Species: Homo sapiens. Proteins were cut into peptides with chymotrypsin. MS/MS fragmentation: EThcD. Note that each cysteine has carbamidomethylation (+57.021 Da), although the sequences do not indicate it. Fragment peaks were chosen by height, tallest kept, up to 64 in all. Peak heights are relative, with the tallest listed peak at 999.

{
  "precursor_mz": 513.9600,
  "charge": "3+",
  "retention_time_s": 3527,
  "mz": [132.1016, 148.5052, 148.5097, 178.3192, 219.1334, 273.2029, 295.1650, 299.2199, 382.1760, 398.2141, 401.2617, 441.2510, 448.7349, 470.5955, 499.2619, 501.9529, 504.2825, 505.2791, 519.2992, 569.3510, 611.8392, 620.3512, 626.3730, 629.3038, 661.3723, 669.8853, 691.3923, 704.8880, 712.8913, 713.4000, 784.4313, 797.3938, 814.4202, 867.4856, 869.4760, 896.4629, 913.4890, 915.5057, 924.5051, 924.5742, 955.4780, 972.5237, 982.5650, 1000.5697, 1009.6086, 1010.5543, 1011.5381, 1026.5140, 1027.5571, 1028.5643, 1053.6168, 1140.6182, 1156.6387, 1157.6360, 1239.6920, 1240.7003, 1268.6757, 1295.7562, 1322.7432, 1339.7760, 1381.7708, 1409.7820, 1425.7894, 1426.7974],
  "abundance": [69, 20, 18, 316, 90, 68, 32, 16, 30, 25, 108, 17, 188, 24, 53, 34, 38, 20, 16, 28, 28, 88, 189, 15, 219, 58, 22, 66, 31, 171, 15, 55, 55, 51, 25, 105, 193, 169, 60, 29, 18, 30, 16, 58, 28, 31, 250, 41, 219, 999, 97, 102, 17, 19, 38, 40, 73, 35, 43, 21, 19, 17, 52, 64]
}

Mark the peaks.
y1 +L 132.10
y2 +S 219.13
y4 +WV 504.28
y11 1156.64
z8 915.51
z9 +G 972.52
z11 +AP 1140.62
z12 +Q 1268.68
z13++ +R 712.89
b11++ 611.84
b12++ +V 661.37
b13++ +S 704.89
c2 +VR 273.20
c3 +Q 401.26
c5 +AP 569.35
c6 +G 626.37
c9 +KGL 924.57
c10 +E 1053.62
c11 +W 1239.69
c11++ 620.35
c12++ +V 669.89
c13 +S 1425.79
c13++ 713.40
y11 isotope 1157.64
c11 isotope 1240.70
c13 isotope 1426.80

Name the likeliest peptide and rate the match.
VRQAPGKGLEWVSL
How sure: near certain, 99%

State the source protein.
Immunoglobulin heavy variable 3-43D (IGHV3-43D, P0DP04), residues 56 to 69 (shared; other genes: 1).

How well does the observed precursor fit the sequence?
With a calculated m/z of 513.9596, the error comes to +0.8 ppm.